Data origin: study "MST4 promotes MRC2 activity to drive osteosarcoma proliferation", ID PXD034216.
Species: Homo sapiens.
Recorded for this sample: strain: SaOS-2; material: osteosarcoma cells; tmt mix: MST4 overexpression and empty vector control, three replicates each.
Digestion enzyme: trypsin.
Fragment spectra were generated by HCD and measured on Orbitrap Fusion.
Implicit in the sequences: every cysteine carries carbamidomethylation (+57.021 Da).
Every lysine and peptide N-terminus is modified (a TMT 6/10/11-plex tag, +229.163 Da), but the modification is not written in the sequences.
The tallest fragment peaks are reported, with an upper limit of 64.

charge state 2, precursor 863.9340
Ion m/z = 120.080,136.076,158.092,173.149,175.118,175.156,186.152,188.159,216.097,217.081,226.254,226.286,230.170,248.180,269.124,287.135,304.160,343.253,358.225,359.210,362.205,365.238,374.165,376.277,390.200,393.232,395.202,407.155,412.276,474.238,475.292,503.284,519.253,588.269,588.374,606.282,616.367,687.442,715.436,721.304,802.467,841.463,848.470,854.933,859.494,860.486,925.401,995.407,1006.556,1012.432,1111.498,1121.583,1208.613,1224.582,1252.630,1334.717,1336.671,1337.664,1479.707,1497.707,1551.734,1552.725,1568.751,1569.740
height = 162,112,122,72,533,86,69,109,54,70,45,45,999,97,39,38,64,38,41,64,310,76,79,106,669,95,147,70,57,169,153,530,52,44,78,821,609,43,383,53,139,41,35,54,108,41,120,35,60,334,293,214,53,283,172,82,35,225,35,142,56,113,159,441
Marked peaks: y1 +R at 175.118 | y2 +E at 304.160 | y4 +QS at 519.253 | y5 +S at 606.282 | y6 +D at 721.304 | y8 +GF at 925.401 | y9 +S at 1012.432 | y10 +V at 1111.498 | y11 +L at 1224.582 | y12 +L at 1337.664 | b1 +C at 390.200 | b2 +L at 503.284 | b3 +L at 616.367 | b4 +V at 715.436 | b5 +S at 802.467 | b6 +G at 859.494 | b7 +F at 1006.556 | b8 +D at 1121.583 | b9 +S at 1208.613 | b10 +Q at 1336.671 | y1-17 at 158.092 | y2-17 at 287.135 | y3-17 at 374.165 | y5-18 at 588.269 | y9-17 at 995.407 | a1 at 362.205 | a2 at 475.292 | a3 at 588.374 | a4 at 687.442 | parent-18^2 at 854.933 | internal SQ at 216.097 | internal SE at 217.081 | internal SGFD at 407.155 | imm. F at 120.080 | intact tag at 230.170
Sequence: CLLVSGFDSQSER
Estimated confidence: 99%
Not ruled out: -
Chemical formula: C70[13C]4H120N19[15N]O25S
Precursor mass error: -1.4 ppm
Backbone bonds with an ion: 12 of 12
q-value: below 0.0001
Organism: Homo sapiens
Order not shown by the fragments: none